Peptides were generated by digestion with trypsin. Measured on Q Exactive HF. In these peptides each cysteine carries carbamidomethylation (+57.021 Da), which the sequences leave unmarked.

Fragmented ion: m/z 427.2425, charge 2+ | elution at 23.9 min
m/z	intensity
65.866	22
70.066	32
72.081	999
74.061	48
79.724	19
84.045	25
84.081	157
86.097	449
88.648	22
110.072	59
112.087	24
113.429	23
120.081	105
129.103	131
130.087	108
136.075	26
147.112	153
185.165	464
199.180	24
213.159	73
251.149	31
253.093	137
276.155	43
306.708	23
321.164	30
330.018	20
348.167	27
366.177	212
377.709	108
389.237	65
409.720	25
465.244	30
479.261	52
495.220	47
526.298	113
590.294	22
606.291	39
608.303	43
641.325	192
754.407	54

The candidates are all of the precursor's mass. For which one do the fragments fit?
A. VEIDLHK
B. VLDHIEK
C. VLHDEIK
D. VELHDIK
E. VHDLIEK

B
b and y ions that find a matching peak: 3 for A, 10 for B, 8 for C, 4 for D and 6 for E.

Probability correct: 99%
Ion assignments:
* 147.112 = y1+ +K
* 276.155 = y2+ +E
* 389.237 = y3+ +I
* 526.298 = y4+ +H
* 641.325 = y5+ +D
* 321.164 = y5++
* 754.407 = y6+ +L
* 377.709 = y6++
* 213.159 = b2+ +VL
* 465.244 = b4+ +DH
* 129.103 = y1-H2O+
* 130.087 = y1-NH3+
* 185.165 = a2+
* 251.149 = internal HI
* 253.093 = internal DH
* 366.177 = internal LDH
* 479.261 = internal LDHI
* 495.220 = internal DHIE
* 72.081 = immonium V
* 84.045 = immonium E-H2O
* 84.081 = immonium K-NH3
* 86.097 = immonium L/I
* 110.072 = immonium H